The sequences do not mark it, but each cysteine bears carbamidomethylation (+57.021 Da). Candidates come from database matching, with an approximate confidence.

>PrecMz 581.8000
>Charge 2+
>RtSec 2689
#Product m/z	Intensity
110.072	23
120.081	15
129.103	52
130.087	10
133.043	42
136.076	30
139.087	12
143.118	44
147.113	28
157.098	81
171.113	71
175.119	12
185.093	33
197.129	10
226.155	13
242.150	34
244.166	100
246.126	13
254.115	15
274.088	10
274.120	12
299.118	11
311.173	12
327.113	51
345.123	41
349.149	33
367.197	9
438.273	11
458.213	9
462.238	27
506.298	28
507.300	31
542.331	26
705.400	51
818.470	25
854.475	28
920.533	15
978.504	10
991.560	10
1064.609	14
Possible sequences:
1) [Delta:H(2)C(2)]-ASCLYGQLPK (very likely, 90%)
PTMs: an acetaldehyde adduct on the N-terminus; Theoretical neutral mass: 1161.5852 Da; Precursor error: +0.2 ppm; Explained intensity: 63%; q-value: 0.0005; From protein: Glutathione S-transferase P (GSTP1, P09211); Position in protein: 46-55; Precursor neutral mass: 1161.585 Da; Stretches of unproven order: A1-S2, G6-L8
Ions assigned: y1-H2O+ at 129.103, y1-NH3+ at 130.087, C(cam) immonium at 133.043, Y immonium at 136.076, y1+ at 147.113, a2+ at 157.098, b2+ at 185.093, y2-H2O+ at 226.155, internal QL at 242.150, y2+ at 244.166, b3-H2O+ at 327.113, b3+ at 345.123, internal YGQ at 349.149, b4+ at 458.213, internal LYGQ at 462.238, y5+ at 542.331, y6+ at 705.400, y7+ at 818.470, y8+ at 978.504

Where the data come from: Organism(s): Homo sapiens. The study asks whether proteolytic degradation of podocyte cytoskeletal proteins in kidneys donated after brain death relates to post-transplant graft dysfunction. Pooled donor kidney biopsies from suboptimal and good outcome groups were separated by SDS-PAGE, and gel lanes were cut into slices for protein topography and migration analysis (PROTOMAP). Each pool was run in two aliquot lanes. Recorded for this sample: run type: fraction series; material: kidney cortex biopsy, pooled; fraction: gel slice 20. The proteins had been digested by trypsin. The instrument in this experiment was Q Exactive HF.